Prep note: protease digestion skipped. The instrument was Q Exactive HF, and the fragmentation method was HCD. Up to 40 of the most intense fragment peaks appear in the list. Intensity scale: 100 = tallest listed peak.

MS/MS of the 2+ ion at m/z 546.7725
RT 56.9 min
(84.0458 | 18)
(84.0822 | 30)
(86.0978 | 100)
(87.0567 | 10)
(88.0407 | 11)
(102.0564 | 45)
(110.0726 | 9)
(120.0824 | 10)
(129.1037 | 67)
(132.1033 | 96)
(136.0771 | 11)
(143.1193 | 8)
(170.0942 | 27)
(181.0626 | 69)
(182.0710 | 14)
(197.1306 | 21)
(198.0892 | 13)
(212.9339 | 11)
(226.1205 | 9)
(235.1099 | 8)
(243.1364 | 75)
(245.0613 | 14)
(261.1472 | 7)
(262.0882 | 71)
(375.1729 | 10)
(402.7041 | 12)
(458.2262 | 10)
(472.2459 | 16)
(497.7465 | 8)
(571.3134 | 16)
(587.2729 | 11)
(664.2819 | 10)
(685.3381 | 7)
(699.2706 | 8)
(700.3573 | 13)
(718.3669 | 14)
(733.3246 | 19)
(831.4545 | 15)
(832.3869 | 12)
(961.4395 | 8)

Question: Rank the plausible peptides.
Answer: NM(ox)IDKDVEL - 0.99

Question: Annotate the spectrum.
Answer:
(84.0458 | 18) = immonium E-18
(84.0822 | 30) = immonium K-17
(86.0978 | 100) = immonium L/I
(87.0567 | 10) = a1
(88.0407 | 11) = immonium D
(102.0564 | 45) = immonium E
(110.0726 | 9) = unknown
(120.0824 | 10) = unknown
(129.1037 | 67) = unknown
(132.1033 | 96) = y1
(136.0771 | 11) = unknown
(143.1193 | 8) = unknown
(170.0942 | 27) = unknown
(181.0626 | 69) = unknown
(182.0710 | 14) = unknown
(197.1306 | 21) = unknown
(198.0892 | 13) = b2-64
(212.9339 | 11) = unknown
(226.1205 | 9) = unknown
(235.1099 | 8) = unknown
(243.1364 | 75) = y2-18
(245.0613 | 14) = b2-17
(261.1472 | 7) = y2
(262.0882 | 71) = b2
(375.1729 | 10) = b3
(402.7041 | 12) = unknown
(458.2262 | 10) = internal DKDV
(472.2459 | 16) = internal IDKD
(497.7465 | 8) = unknown
(571.3134 | 16) = unknown
(587.2729 | 11) = unknown
(664.2819 | 10) = unknown
(685.3381 | 7) = unknown
(699.2706 | 8) = unknown
(700.3573 | 13) = y6-18
(718.3669 | 14) = y6
(733.3246 | 19) = b6
(831.4545 | 15) = y7
(832.3869 | 12) = unknown
(961.4395 | 8) = b8

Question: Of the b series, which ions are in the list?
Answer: b2, b3, b6 and b8.

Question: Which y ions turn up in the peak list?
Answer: y1, y2, y6 and y7.